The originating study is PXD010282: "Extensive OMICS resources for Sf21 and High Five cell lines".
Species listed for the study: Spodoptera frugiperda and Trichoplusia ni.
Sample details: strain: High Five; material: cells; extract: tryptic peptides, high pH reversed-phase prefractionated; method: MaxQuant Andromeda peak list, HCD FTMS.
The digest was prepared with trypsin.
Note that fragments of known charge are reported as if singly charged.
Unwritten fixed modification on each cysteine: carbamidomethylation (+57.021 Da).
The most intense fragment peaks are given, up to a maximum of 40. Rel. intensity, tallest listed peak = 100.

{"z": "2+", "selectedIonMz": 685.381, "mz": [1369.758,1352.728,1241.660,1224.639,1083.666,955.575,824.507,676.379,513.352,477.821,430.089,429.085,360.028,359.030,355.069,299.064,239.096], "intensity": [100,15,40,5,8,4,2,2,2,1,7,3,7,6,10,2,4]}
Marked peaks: 513.352 = y4, 477.821 = y8^2, 1083.666 = y9, 824.507 = y7-17, 676.379 = p-18^2, 1369.758 = p
First choice: NGDEITARPIRK
How sure: probable, 90%
Modified residues: none; Intensity explained: 53%; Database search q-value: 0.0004; Protein match: Inositol-3-phosphate synthase (LOC113499177, A0A7E5W4A1)